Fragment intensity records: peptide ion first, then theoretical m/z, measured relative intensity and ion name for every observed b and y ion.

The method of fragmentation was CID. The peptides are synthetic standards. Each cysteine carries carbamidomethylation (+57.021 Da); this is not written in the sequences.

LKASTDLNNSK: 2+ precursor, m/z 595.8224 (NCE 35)
234.145	8	y(2)
242.186	137	b(2)
288.161	1	y(5)(2+)
308.669	3	b(6)(2+)
313.223	53	b(3)
348.188	13	y(3)
396.198	1	y(7)(2+)
400.255	17	b(4)
422.232	1	b(8)(2+)
439.714	2	y(8)(2+)
462.231	45	y(4)
475.233	8	y(9)(2+)
479.254	14	b(9)(2+)
501.303	24	b(5)
522.770	13	b(10)(2+)
539.280	237	y(10)(2+)
575.315	129	y(5)
616.330	93	b(6)
690.342	81	y(6)
729.414	36	b(7)
791.389	104	y(7)
843.457	17	b(8)
878.421	268	y(8)
949.458	999	y(9)
957.500	23	b(9)
1044.532	34	b(10)
1077.553	5	y(10)

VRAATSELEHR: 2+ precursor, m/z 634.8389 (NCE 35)
250.153	7	b(5)(2+)
256.177	62	b(2)
312.178	630	y(2)
327.214	18	b(3)
342.177	5	y(5)(2+)
358.190	8	b(7)(2+)
385.693	5	y(6)(2+)
398.251	26	b(4)
414.732	27	b(8)(2+)
436.217	12	y(7)(2+)
441.220	31	y(3)
471.736	43	y(8)(2+)
479.254	17	b(9)(2+)
499.299	14	b(5)
507.254	30	y(9)(2+)
547.783	69	b(10)(2+)
554.305	262	y(4)
585.305	108	y(10)(2+)
586.331	90	b(6)
683.347	35	y(5)
715.373	221	b(7)
770.379	67	y(6)
828.457	58	b(8)
871.427	73	y(7)
942.464	70	y(8)
957.500	999	b(9)
1013.501	253	y(9)
1094.559	365	b(10)
1169.602	4	y(10)

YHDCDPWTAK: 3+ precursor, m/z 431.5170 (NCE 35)
147.113	27	y(1)
160.102	3	y(3)(2+)
218.150	28	y(2)
253.142	13	y(4)(2+)
288.597	100	b(4)(2+)
301.668	832	y(5)(2+)
319.198	176	y(3)
346.111	999	b(5)(2+)
359.182	60	y(6)(2+)
394.637	174	b(6)(2+)
416.156	295	b(3)
487.677	113	b(7)(2+)
496.711	24	y(8)(2+)
505.277	146	y(4)
538.201	85	b(8)(2+)
565.240	42	y(9)(2+)
573.719	139	b(9)(2+)
576.187	66	b(4)
602.330	614	y(5)
691.214	418	b(5)
717.357	13	y(6)
788.267	15	b(6)

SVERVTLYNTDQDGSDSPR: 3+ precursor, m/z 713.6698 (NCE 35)
272.172	290	y(2)
286.164	6	b(5)(2+)
316.150	35	b(3)
336.687	44	b(6)(2+)
359.204	301	y(3)
367.159	15	y(7)(2+)
393.229	12	b(7)(2+)
431.188	143	y(8)(2+)
472.251	42	b(4)
474.231	384	y(4)
474.761	384	b(8)(2+)
488.702	169	y(9)(2+)
531.783	252	b(9)(2+)
561.263	219	y(5)
571.320	139	b(5)
582.306	479	b(10)(2+)
596.247	467	y(11)(2+)
618.284	713	y(6)
639.820	394	b(11)(2+)
672.367	351	b(6)
677.779	636	y(12)(2+)
703.849	447	b(12)(2+)
733.311	719	y(7)
734.321	505	y(13)(2+)
761.363	414	b(13)(2+)
785.452	999	b(7)
789.873	128	b(14)(2+)
833.389	225	b(15)(2+)
834.379	124	y(15)(2+)
861.370	486	y(8)
890.903	442	b(16)(2+)
934.419	395	b(17)(2+)
948.515	800	b(8)
976.397	362	y(9)
1026.485	16	y(18)(2+)
1062.558	313	b(9)
1077.444	203	y(10)
1163.605	75	b(10)
1191.487	181	y(11)
1278.632	75	b(11)
1354.551	16	y(12)
1406.691	2	b(12)

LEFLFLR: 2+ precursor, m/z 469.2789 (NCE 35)
175.119	62	y(1)
243.134	370	b(2)
288.203	205	y(2)
348.216	20	y(5)(2+)
390.202	163	b(3)
412.737	9	y(6)(2+)
435.271	340	y(3)
503.286	135	b(4)
548.355	156	y(4)
650.355	141	b(5)
695.424	999	y(5)
763.439	91	b(6)
824.466	51	y(6)

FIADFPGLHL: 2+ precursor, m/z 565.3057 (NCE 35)
261.160	284	b(2)
269.161	24	y(2)
332.197	58	b(3)
342.197	4	y(6)(2+)
382.245	3	y(3)
399.711	1	y(7)(2+)
435.229	9	y(8)(2+)
439.266	20	y(4)
447.224	85	b(4)
491.771	18	y(9)(2+)
499.758	41	b(9)(2+)
536.319	285	y(5)
594.292	105	b(5)
683.388	172	y(6)
691.345	7	b(6)
748.366	2	b(7)
798.414	174	y(7)
861.451	19	b(8)
869.452	999	y(8)
982.536	9	y(9)
998.509	1	b(9)

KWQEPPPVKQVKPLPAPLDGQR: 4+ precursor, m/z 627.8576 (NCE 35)
175.119	1	y(1)
222.124	4	b(3)(2+)
238.117	1	y(4)(2+)
303.178	10	y(2)
315.182	47	b(2)
335.171	47	b(5)(2+)
343.185	354	y(6)(2+)
360.199	217	y(3)
364.206	9	b(9)(3+)
383.698	53	b(6)(2+)
406.893	12	b(10)(3+)
427.230	295	y(8)(2+)
432.224	65	b(7)(2+)
439.915	13	b(11)(3+)
443.240	35	b(3)
473.609	19	y(13)(3+)
475.226	220	y(4)
481.758	23	b(8)(2+)
514.965	73	b(13)(3+)
516.307	55	y(14)(3+)
532.298	69	y(10)(2+)
549.330	39	y(15)(3+)
572.283	320	b(4)
581.681	52	y(16)(3+)
588.310	189	y(5)
596.346	177	y(11)(2+)
608.689	411	b(16)(3+)
609.835	251	b(10)(2+)
614.032	139	y(17)(3+)
641.040	71	b(17)(3+)
646.383	999	y(18)(3+)
659.369	139	b(11)(2+)
669.336	109	b(5)
678.735	42	b(18)(3+)
685.363	672	y(6)
689.397	48	y(19)(3+)
709.909	86	y(13)(2+)
723.417	71	b(12)(2+)
732.083	119	y(20)(3+)
736.084	17	b(20)(3+)
756.400	113	y(7)
766.388	18	b(6)
771.943	30	b(13)(2+)
773.957	124	y(14)(2+)
778.770	24	b(21)(3+)
823.491	30	y(15)(2+)
828.485	557	b(14)(2+)
853.453	341	y(8)
863.441	44	b(7)
872.017	112	y(16)(2+)
877.012	50	b(15)(2+)
912.530	463	b(16)(2+)
920.544	22	y(17)(2+)
962.509	109	b(8)
966.537	11	y(9)
969.070	144	y(18)(2+)
1017.599	7	b(18)(2+)
1033.591	45	y(19)(2+)
1063.589	80	y(10)
1090.604	26	b(9)
1097.621	3	y(20)(2+)
1103.623	2	b(20)(2+)
1167.652	1	b(21)(2+)
1190.660	4	y(21)(2+)
1191.684	4	y(11)
1218.663	1	b(10)

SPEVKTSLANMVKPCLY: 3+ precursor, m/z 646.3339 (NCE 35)
182.081	8	y(1)
185.092	4	b(2)
271.153	1	b(5)(2+)
295.165	30	y(2)
314.135	22	b(3)
365.193	6	b(7)(2+)
390.210	7	y(6)(2+)
413.203	59	b(4)
455.196	30	y(3)
455.730	30	y(7)(2+)
457.253	24	b(9)(2+)
512.751	48	y(8)(2+)
514.275	151	b(10)(2+)
541.298	19	b(5)
548.270	69	y(9)(2+)
552.249	117	y(4)
579.795	343	b(11)(2+)
604.812	10	y(10)(2+)
629.329	206	b(12)(2+)
642.346	1	b(6)
680.344	274	y(5)
693.376	78	b(13)(2+)
729.378	40	b(7)
741.903	7	b(14)(2+)
762.899	43	y(13)(2+)
779.412	440	y(6)
812.433	51	y(14)(2+)
821.918	254	b(15)(2+)
842.462	42	b(8)
876.955	72	y(15)(2+)
878.460	999	b(16)(2+)
910.453	83	y(7)
913.499	105	b(9)
925.481	3	y(16)(2+)
1024.495	46	y(8)
1027.542	65	b(10)
1095.533	7	y(9)
1158.582	16	b(11)
1208.617	1	y(10)
1257.651	38	b(12)
1385.746	2	b(13)
1396.696	1	y(12)